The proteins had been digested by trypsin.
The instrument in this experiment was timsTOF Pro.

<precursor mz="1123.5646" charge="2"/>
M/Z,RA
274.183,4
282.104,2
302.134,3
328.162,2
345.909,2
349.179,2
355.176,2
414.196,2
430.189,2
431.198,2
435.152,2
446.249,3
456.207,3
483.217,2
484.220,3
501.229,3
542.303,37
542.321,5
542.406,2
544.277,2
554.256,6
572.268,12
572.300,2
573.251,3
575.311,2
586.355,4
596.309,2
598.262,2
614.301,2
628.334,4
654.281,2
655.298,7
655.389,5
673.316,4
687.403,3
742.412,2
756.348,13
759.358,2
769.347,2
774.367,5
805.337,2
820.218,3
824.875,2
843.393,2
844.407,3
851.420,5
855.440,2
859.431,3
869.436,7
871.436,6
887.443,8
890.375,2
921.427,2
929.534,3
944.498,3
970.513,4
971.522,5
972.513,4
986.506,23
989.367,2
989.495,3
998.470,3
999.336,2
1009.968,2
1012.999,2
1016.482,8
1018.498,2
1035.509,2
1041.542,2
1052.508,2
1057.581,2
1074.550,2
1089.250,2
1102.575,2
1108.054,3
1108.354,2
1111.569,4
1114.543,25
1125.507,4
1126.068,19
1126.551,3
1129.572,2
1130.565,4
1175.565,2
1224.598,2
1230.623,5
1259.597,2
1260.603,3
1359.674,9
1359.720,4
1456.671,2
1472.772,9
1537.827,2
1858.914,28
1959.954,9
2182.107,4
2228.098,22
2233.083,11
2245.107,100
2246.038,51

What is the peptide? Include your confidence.
GTEAAAATTIEIMPM[Oxidation]SLPGNVR - strong, 90%; alternatively GTEAAAATTIEIM[Oxidation]PMSLPGNVR - very weak, 10%
The fragments leave the site open.

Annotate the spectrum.
274.183 [y2], 302.134 [internal-TEA], 430.189 [b5], 483.217 [b6-18], 501.229 [b6], 542.303 [y5], 554.256 [b7-18], 572.268 [b7], 655.298 [b8-18], 655.389 [y6], 673.316 [b8], 742.412 [y7], 756.348 [b9-18], 774.367 [b9], 869.436 [b10-18], 871.436 [y8-18], 887.443 [b10], 944.498 [y18^2+], 986.506 [y9], 998.470 [b11-18], 1016.482 [b11], 1035.509 [y20-18^2+], 1111.569 [b12-18], 1114.543 [prec-18^2+], 1129.572 [b12], 1230.623 [y11], 1260.603 [b13], 1359.674 [y12], 1472.772 [y13], 1858.914 [b19]

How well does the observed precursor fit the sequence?
By calculation the m/z is 1123.5614, which means an error of +2.8 ppm.

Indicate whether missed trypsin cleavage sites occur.
None present.

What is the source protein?
Alpha-1-antitrypsin homolog (LOC113121172, A0A6P6RNI1, Carassius auratus), residues 377 to 398 (not unique: other genes encoding it, 1).

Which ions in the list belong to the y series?
y2, y5, y6, y7, y9, y11, y12, y13 and y18.